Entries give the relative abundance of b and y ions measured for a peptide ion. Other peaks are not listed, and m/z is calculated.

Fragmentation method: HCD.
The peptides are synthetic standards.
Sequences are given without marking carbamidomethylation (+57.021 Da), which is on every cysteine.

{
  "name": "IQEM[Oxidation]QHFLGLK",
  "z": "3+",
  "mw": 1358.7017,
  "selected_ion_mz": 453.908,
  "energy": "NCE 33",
  "peakList": [[147.113, 9999, "y1"], [242.150, 2697, "b2"], [260.197, 2178, "y2"], [317.218, 7236, "y3"], [357.719, 1086, "y6²⁺"], [371.193, 177, "b3"], [392.176, 389, "b6²⁺"], [421.748, 391, "y7²⁺"], [430.302, 4587, "y4"], [465.711, 318, "b7²⁺"], [495.266, 1841, "y8²⁺"], [559.787, 2023, "y9²⁺"], [577.371, 4873, "y5"], [623.816, 1058, "y10²⁺"], [714.430, 3647, "y6"], [842.488, 1144, "y7"], [930.414, 219, "b7"], [989.524, 621, "y8"], [1043.498, 47, "b8"], [1100.519, 291, "b9"], [1118.566, 137, "y9"]]
}

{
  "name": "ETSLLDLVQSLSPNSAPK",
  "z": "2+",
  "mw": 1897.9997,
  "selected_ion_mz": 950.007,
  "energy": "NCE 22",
  "peakList": [[244.166, 4011, "y2"], [315.203, 1038, "y3"], [544.298, 1990, "b5"], [613.330, 6108, "y6"], [659.325, 1362, "b6"], [700.362, 9999, "y7"], [772.409, 2189, "b7"], [813.446, 2035, "y8"], [871.477, 3593, "b8"], [900.479, 5566, "y9"], [999.536, 2472, "b9"], [1028.537, 7675, "y10"], [1086.568, 1598, "b10"], [1127.605, 4316, "y11"], [1240.690, 1378, "y12"], [1355.717, 2114, "y13"], [1468.801, 1643, "y14"], [1655.849, 1404, "b16"]]
}

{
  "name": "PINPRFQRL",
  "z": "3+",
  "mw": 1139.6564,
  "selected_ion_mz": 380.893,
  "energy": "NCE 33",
  "peakList": [[132.102, 241, "y1"], [211.144, 312, "b2"], [288.203, 161, "y2"], [325.187, 198, "b3"], [360.219, 57, "y5²⁺"], [408.746, 1489, "y6²⁺"], [416.262, 260, "y3"], [427.238, 52, "b7²⁺"], [465.767, 9999, "y7²⁺"], [522.309, 5346, "y8²⁺"], [563.330, 867, "y4"], [816.484, 72, "y6"]]
}

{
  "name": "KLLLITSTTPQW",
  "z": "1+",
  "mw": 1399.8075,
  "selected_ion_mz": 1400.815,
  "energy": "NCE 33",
  "peakList": [[242.186, 1188, "b2"], [333.156, 903, "y2"], [355.270, 3130, "b3"], [430.208, 9999, "y3"], [468.354, 6528, "b4"], [531.256, 1784, "y4"], [581.438, 8671, "b5"], [682.486, 4829, "b6"], [769.518, 2727, "b7"], [870.566, 2846, "b8"], [971.614, 4436, "b9"]]
}

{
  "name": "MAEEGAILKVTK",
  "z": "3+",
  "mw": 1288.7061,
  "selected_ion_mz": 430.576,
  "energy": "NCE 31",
  "peakList": [[147.113, 4306, "y1"], [203.085, 5180, "b2"], [238.166, 248, "y4²⁺"], [248.160, 5903, "y2"], [294.708, 650, "y5²⁺"], [332.127, 837, "b3"], [347.229, 4760, "y3"], [351.250, 1629, "y6²⁺"], [386.768, 863, "y7²⁺"], [415.279, 3620, "y8²⁺"], [461.170, 184, "b4"], [472.250, 283, "b9²⁺"], [475.324, 6357, "y4"], [479.800, 4165, "y9²⁺"], [518.192, 316, "b5"], [544.322, 2634, "y10²⁺"], [579.840, 5380, "y11²⁺"], [588.408, 9999, "y5"], [701.492, 5073, "y6"], [772.529, 1600, "y7"], [829.551, 6796, "y8"], [958.593, 3947, "y9"], [1087.636, 158, "y10"]]
}

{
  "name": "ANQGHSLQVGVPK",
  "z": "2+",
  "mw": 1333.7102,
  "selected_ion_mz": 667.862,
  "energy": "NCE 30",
  "peakList": [[147.113, 2064, "y1"], [186.087, 374, "b2"], [244.166, 9999, "y2"], [314.146, 217, "b3"], [400.255, 625, "y4"], [468.238, 143, "b9²⁺"], [482.782, 449, "y9²⁺"], [496.749, 572, "b10²⁺"], [499.324, 387, "y5"], [508.226, 783, "b5"], [511.293, 152, "y10²⁺"], [546.283, 1688, "b11²⁺"], [575.322, 415, "y11²⁺"], [595.258, 420, "b6"], [627.382, 206, "y6"], [632.344, 377, "y12²⁺"], [708.342, 613, "b7"], [827.499, 1071, "y8"], [836.401, 1059, "b8"], [935.469, 857, "b9"], [964.557, 687, "y9"], [992.491, 1950, "b10"], [1021.579, 826, "y10"], [1091.559, 5122, "b11"]]
}

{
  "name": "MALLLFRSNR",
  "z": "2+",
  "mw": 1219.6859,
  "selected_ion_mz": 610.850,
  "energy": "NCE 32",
  "peakList": [[175.119, 9999, "y1"], [203.085, 6469, "b2"], [316.169, 7206, "b3"], [340.185, 688, "y5²⁺"], [376.194, 1484, "y3"], [396.727, 740, "y6²⁺"], [429.253, 2744, "b4"], [453.269, 993, "y7²⁺"], [509.811, 2126, "y8²⁺"], [545.330, 1452, "y9²⁺"], [679.363, 889, "y5"], [792.448, 1142, "y6"], [845.507, 1305, "b7"], [905.532, 587, "y7"], [1046.582, 2281, "b9"]]
}

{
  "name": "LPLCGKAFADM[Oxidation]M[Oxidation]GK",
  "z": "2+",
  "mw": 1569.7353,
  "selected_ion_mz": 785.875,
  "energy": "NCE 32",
  "peakList": [[147.113, 1037, "y1"], [204.134, 2614, "y2"], [211.144, 9999, "b2"], [324.228, 2754, "b3"], [351.170, 2069, "y3"], [484.259, 2707, "b4"], [498.205, 2998, "y4"], [541.280, 782, "b5"], [613.232, 1149, "y5"], [624.265, 3647, "y11²⁺"], [669.375, 3034, "b6"], [680.807, 1771, "y12²⁺"], [684.269, 2181, "y6"], [729.333, 9018, "y13²⁺"], [740.412, 1855, "b7"], [831.338, 2136, "y7"], [887.481, 1184, "b8"], [902.375, 2915, "y8"], [958.518, 814, "b9"], [1030.470, 868, "y9"], [1073.545, 2268, "b10"], [1087.491, 2644, "y10"], [1220.580, 325, "b11"], [1247.522, 1861, "y11"], [1360.606, 1516, "y12"]]
}

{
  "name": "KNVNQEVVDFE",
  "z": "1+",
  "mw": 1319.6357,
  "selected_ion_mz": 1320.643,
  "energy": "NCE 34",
  "peakList": [[243.145, 1326, "b2"], [295.129, 482, "y2"], [342.214, 3559, "b3"], [456.257, 3112, "b4"], [509.224, 310, "y4"], [584.315, 3440, "b5"], [713.358, 7992, "b6"], [812.426, 9999, "b7"], [911.495, 6484, "b8"], [1026.521, 6376, "b9"], [1173.590, 1470, "b10"]]
}

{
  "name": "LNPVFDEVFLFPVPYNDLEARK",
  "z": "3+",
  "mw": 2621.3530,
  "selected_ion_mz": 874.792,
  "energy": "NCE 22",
  "peakList": [[228.134, 7707, "b2"], [325.187, 768, "b3"], [424.255, 2003, "b4"], [553.285, 2481, "y9²⁺"], [571.324, 535, "b5"], [616.378, 257, "y5"], [651.346, 2586, "y11²⁺"], [724.880, 2546, "y12²⁺"], [781.422, 1398, "y13²⁺"], [815.393, 346, "b7"], [854.956, 2877, "y14²⁺"], [904.491, 1440, "y15²⁺"], [914.462, 653, "b8"], [969.012, 1280, "y16²⁺"], [1026.526, 2168, "y17²⁺"], [1061.530, 441, "b9"], [1100.060, 4728, "y18²⁺"], [1105.564, 1471, "y9"], [1149.594, 697, "y19²⁺"], [1174.614, 416, "b10"], [1198.120, 9999, "y20²⁺"], [1255.142, 311, "y21²⁺"], [1301.685, 1444, "y11"], [1321.683, 346, "b11"], [1517.804, 239, "b13"]]
}

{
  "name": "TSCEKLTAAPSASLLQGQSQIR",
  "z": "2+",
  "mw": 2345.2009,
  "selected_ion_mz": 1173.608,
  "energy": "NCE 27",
  "peakList": [[175.119, 834, "y1"], [288.203, 235, "y2"], [349.118, 395, "b3"], [416.262, 207, "y3"], [478.160, 1445, "b4"], [503.294, 337, "y4"], [606.255, 1106, "b5"], [688.374, 1049, "y6"], [719.339, 3183, "b6"], [816.432, 919, "y7"], [820.387, 1852, "b7"], [891.424, 1965, "b8"], [929.516, 623, "y8"], [935.031, 823, "y18²⁺"], [962.461, 5361, "b9"], [1042.600, 508, "y9"], [1079.568, 298, "y20²⁺"], [1129.632, 624, "y10"], [1200.670, 497, "y11"], [1217.583, 402, "b12"], [1287.702, 239, "y12"], [1384.754, 9999, "y13"], [1455.791, 3842, "y14"], [1526.828, 2070, "y15"], [1530.783, 330, "b15"], [1627.876, 2624, "y16"], [1740.960, 972, "y17"]]
}

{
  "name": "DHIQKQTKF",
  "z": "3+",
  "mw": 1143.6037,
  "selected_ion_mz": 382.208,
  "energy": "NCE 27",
  "peakList": [[166.086, 3747, "y1"], [253.093, 9999, "b2"], [262.147, 300, "y4²⁺"], [294.181, 1066, "y2"], [311.669, 209, "b5²⁺"], [326.195, 580, "y5²⁺"], [366.177, 4472, "b3"], [375.698, 442, "b6²⁺"], [390.224, 453, "y6²⁺"], [395.229, 1714, "y3"], [426.222, 423, "b7²⁺"], [446.766, 2071, "y7²⁺"], [490.270, 1598, "b8²⁺"], [494.236, 1825, "b4"], [515.296, 294, "y8²⁺"], [523.287, 1171, "y4"], [622.331, 568, "b5"], [651.382, 933, "y5"], [750.389, 161, "b6"], [779.441, 271, "y6"], [851.437, 258, "b7"]]
}